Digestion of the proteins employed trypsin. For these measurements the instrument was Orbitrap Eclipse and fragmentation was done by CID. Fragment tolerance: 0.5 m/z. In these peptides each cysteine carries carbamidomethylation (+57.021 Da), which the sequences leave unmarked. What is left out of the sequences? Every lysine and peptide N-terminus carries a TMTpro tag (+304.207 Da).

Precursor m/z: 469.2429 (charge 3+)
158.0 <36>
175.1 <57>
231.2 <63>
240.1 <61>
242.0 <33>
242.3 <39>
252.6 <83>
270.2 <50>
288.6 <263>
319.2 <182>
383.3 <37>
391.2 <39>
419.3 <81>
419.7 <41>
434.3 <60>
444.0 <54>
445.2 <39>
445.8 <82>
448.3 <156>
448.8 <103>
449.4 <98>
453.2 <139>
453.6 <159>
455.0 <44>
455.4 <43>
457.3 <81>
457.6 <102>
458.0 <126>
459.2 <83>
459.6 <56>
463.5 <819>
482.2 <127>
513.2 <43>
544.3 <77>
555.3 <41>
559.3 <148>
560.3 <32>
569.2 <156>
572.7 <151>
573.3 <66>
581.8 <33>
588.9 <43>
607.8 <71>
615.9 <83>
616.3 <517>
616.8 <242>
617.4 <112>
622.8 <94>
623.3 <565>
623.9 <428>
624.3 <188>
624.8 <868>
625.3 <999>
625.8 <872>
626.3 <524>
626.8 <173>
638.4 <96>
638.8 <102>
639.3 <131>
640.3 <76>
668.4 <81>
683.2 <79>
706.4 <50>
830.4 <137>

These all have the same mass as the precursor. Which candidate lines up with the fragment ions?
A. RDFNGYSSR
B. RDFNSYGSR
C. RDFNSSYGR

B, which is RDFNSYGSR. Matched fragment ions of the b and y series: 9 for A, 13 for B and 10 for C.

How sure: 0.99
Peaks accounted for: y(1) = 175.1; y(3) = 319.2; y(4) = 482.2; y(5) = 569.2; y(6) = 683.2; y(7) = 830.4; b(1) 2+ = 231.2; b(2) 2+ = 288.6; b(4) 2+ = 419.3; b(6) 2+ = 544.3; b(7) 2+ = 572.7; b(8) 2+ = 616.3; b(2)-NH3 = 559.3; b(3)-NH3 = 706.4; precursor-H2O 3+ = 463.5; b(2)-NH3 isotope = 560.3